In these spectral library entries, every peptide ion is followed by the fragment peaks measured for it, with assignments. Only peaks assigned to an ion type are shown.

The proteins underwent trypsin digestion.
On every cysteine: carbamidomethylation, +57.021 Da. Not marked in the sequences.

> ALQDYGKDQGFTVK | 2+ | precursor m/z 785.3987
120.080[17] (immonium F)
129.102[77] (y1-18)
130.086[47] (y1-17)
136.075[29] (immonium Y)
147.113[89] (y1)
157.133[100] (a2)
185.128[53] (b2)
201.122[20] (internal TV)
242.150[90] (internal LQ)
244.092[61] (internal QD)
246.180[33] (y2)
301.112[37] (internal DQG)
313.186[25] (b3)
347.227[26] (y3)
428.212[52] (b4)
551.319[10] (y5)
563.281[10] (y10-17^2)
571.795[29] (y10^2)
679.378[47] (y6)
684.334[39] (y12-18^2)
684.826[80] (y12-17^2)
693.331[35] (y12^2)
749.872[22] (y13^2)
776.383[29] (b7)
776.882[32] (precursor-17^2)
794.402[41] (y7)
891.410[31] (b8)
922.490[18] (y8)
979.520[89] (y9)
1142.584[67] (y10)
1257.617[74] (y11)
1368.648[17] (y12-17)
1385.667[19] (y12)
Match confidence: confident

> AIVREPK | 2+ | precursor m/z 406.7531
70.066[25] (immonium P)
72.082[10] (immonium V)
84.081[28] (immonium K-17)
86.097[51] (immonium L/I)
101.108[3] (immonium K)
129.102[43] (y1-18)
129.113[2] (immonium R)
130.086[9] (y1-17)
147.113[55] (y1)
157.133[100] (a2)
185.128[25] (b2)
226.155[10] (y2-18)
244.166[70] (y2)
285.174[2] (b5^2)
314.693[7] (y5^2)
355.198[2] (y3-18)
371.233[13] (y6^2)
385.218[6] (internal VRE)
440.298[11] (b4)
498.301[2] (internal IVRE)
512.283[2] (y4-17)
529.310[10] (y4)
541.346[25] (a5)
569.341[37] (b5)
610.365[7] (y5-18)
628.379[31] (y5)
666.390[1] (b6)
Match confidence: confident

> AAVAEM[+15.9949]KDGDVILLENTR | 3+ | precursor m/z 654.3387
143.082[11] (b2)
143.118[8] (internal AV-28)
171.113[7] (internal AV)
175.118[14] (y1)
199.180[16] (internal IL-28)
227.175[8] (internal IL)
242.150[15] (b3)
390.210[20] (y3)
502.719[16] (b10^2)
519.252[60] (y4)
552.259[10] (b11^2)
632.334[97] (y5)
745.421[100] (y6)
858.506[35] (y7)
860.428[10] (y15^2)
957.574[4] (y8)
1004.434[35] (b10)
1039.505[3] (b11-64)
1103.501[36] (b11)
1129.617[3] (y10)
1216.580[8] (b12)
Match confidence: fairly confident
Close rivals: AAVADM[+15.9949]KDGEVILLENTR (doubtful)

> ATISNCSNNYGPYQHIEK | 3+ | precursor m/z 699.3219
145.097[33] (a2)
147.113[49] (y1)
155.082[12] (b2-18)
173.092[34] (b2)
258.143[12] (y2-18)
268.166[31] (b3-18)
276.157[14] (y2)
457.738[16] (y7^2)
526.297[18] (y4)
639.323[11] (internal PYQHI)
817.424[13] (y6)
897.377[14] (y15-17^2)
905.893[52] (y15^2)
914.465[44] (y7)
953.445[12] (y16-18^2)
962.421[14] (y16^2)
971.494[100] (y8)
1134.537[19] (y9)
1248.580[12] (y10)
1449.677[12] (y12)
Match confidence: confident